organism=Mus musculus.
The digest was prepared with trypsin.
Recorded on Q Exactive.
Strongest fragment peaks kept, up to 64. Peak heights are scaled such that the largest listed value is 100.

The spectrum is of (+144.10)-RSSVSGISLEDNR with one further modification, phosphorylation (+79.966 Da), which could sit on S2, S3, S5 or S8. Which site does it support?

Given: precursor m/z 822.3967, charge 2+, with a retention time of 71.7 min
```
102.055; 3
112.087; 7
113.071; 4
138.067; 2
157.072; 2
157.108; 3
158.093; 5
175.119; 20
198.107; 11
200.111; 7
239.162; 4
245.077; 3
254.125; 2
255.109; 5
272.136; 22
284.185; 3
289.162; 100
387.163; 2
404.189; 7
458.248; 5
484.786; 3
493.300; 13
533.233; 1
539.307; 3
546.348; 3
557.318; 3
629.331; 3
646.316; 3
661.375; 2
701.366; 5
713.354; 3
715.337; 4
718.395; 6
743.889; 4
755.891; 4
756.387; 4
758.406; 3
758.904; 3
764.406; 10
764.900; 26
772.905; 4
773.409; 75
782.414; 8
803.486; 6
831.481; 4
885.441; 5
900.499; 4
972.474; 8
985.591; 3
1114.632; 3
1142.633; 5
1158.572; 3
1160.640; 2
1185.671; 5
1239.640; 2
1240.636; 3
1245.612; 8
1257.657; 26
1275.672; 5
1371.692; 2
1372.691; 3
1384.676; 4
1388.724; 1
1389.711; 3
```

The modification resides on S8; written in full, (+144.10)-RSSVSGIS(+79.97)LEDNR. b5 at 661.375, b6 at 718.395 and b7 at 831.481: consistent with S8, not with S5. Placement on S8 fits b5 at 661.375, b6 at 718.395 and b7 at 831.481; placement on S3 does not. When tested against b5 at 661.375, b6 at 718.395 and b7 at 831.481, the placement at S8 holds and the placement at S2 does not.

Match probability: 99%
Annotated peaks: 102.055: imm E, 112.087: imm R-NH3, 157.108: y1-H2O, 158.093: y1-NH3, 175.119: y1, 245.077: internal ED, 272.136: y2-NH3, 289.162: y2, 387.163: y3-NH3, 404.189: y3, 458.248: b3-NH3, 533.233: y4, 557.318: b4-NH3, 629.331: b11-H3PO4^2, 646.316: y5, 661.375: b5, 701.366: b6-NH3, 715.337: y6-H3PO4, 718.395: b6, 773.409: prec-H3PO4^2, 803.486: a7, 831.481: b7, 885.441: y8-H3PO4, 900.499: b8-H3PO4, 972.474: y9-H3PO4, 1142.633: b10-H3PO4, 1158.572: y11-H3PO4, 1245.612: y12-H3PO4, 1257.657: b11-H3PO4, 1371.692: b12-H3PO4